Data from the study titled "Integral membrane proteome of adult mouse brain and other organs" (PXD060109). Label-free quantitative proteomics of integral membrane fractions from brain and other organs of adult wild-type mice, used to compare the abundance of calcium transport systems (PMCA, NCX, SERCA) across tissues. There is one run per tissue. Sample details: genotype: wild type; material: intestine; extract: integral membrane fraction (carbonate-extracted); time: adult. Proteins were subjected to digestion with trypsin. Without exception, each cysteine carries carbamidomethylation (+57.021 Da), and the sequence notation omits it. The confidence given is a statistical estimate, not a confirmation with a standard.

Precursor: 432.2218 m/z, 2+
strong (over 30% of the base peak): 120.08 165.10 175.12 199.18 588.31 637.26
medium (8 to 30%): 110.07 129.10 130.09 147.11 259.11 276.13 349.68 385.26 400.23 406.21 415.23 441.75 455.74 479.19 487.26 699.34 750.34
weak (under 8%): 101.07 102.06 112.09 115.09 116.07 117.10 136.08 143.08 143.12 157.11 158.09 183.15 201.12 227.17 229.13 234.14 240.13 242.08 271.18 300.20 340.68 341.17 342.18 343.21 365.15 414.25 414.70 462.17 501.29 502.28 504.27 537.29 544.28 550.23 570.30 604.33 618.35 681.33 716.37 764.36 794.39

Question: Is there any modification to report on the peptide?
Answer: None.

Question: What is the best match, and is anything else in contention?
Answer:
1. FQTSGPAR 99%

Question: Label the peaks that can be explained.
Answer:
175.12,y1
343.21,y3
400.23,y4
487.26,y5
588.31,y6
716.37,y7
276.13,b2
157.11,y1-H2O
158.09,y1-NH3
229.13,y2-NH3
570.30,y6-H2O
699.34,y7-NH3
349.68,y7-H2O²⁺
259.11,b2-NH3
101.07,Imm-Q
112.09,Imm-R-NH3
120.08,Imm-F

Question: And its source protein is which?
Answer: Cytochrome P450 2S1 (Cyp2s1, Q9DBX6), residues 260 to 267.

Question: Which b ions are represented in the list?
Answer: b2.

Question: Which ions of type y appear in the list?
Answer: y1, y3, y4, y5, y6 and y7.